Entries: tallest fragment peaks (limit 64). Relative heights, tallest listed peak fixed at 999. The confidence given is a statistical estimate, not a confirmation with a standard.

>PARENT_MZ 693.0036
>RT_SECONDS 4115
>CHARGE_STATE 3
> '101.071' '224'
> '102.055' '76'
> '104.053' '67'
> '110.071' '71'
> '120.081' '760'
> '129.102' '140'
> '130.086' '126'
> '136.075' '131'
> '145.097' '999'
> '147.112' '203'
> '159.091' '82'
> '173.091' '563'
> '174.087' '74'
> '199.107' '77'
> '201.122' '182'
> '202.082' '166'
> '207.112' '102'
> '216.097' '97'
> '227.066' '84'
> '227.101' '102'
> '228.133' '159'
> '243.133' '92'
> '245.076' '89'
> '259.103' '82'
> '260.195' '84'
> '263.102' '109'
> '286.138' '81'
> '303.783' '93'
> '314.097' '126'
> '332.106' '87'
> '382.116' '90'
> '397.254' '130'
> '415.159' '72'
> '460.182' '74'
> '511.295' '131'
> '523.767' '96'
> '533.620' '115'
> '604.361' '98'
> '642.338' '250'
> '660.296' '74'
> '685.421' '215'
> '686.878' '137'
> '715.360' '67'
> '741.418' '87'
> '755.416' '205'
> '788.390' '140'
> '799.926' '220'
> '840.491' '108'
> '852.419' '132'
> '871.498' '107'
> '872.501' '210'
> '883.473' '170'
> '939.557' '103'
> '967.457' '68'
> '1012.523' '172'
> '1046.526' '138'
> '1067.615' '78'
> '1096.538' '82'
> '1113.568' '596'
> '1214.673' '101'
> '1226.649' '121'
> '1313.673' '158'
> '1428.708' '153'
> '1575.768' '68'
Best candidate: TANSGAFDSISE[+14.0157]QLMNHLK (fair)
Peak identities: 145.097 a2+, 120.081 Imm-F, 1113.568 y9+, 173.091 b2+, 642.338 y5+, 101.071 Imm-Q, 755.416 y6+, 147.112 y1+, 201.122 internal SI, 883.473 y7+, 202.082 internal NS, 1313.673 y11+, 1428.708 y12+, 788.390 y13++, 129.102 y1-H2O+, 852.419 y15++, 511.295 y4+, 397.254 y3+, 130.086 y1-NH3+, 1226.649 y10+, 263.102 internal FD, 216.097 internal SGA, 260.195 y2+, 259.103 internal NSG, 1096.538 y9-NH3+, 174.087 internal NS-CO, 110.071 Imm-H, 1575.768 y13+, 104.053 Imm-M

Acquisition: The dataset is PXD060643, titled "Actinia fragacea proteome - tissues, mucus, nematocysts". Sample organism: Actinia fragacea. Recorded for this sample: extract: SDT buffer protein extract, trypsin digest. The protein sample was treated with trypsin for digestion. Fragmentation was carried out by HCD, with Q Exactive HF as the instrument.